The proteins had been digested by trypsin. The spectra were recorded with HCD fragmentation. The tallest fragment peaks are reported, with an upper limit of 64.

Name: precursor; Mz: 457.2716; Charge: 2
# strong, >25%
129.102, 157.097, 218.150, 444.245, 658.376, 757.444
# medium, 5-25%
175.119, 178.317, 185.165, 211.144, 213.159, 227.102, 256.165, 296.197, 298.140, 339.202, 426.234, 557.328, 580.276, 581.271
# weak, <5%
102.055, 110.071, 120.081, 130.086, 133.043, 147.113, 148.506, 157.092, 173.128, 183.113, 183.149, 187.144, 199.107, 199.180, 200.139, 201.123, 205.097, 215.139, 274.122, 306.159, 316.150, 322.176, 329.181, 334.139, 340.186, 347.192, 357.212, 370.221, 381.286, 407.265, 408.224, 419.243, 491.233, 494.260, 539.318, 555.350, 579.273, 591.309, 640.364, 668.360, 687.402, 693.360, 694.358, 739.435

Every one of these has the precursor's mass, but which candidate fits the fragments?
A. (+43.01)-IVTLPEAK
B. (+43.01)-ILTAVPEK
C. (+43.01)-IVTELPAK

Answer: A
How many b and y ions does each candidate match? 10 for A, 3 for B and 8 for C.

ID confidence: 0.90
Peak annotations: [(102.055, "Imm-E"), (129.102, "a_1"), (130.086, "y_1-NH3"), (147.113, "y_1"), (157.097, "b_1"), (183.149, "internal LP-CO"), (187.144, "internal TL-CO"), (199.107, "internal PE-CO"), (200.139, "y_2-H2O"), (201.123, "y_2-NH3"), (211.144, "internal LP"), (215.139, "internal TL"), (218.150, "y_2"), (227.102, "internal PE"), (256.165, "b_2"), (298.140, "internal PEA"), (322.176, "internal LPE-H2O"), (329.181, "y_3-H2O"), (339.202, "b_3-H2O"), (340.186, "internal LPE"), (347.192, "y_3"), (357.212, "b_3"), (370.221, "y_7-H2O++"), (426.234, "y_4-H2O"), (444.245, "y_4"), (539.318, "y_5-H2O"), (557.328, "y_5"), (640.364, "y_6-H2O"), (658.376, "y_6"), (739.435, "y_7-H2O"), (757.444, "y_7")]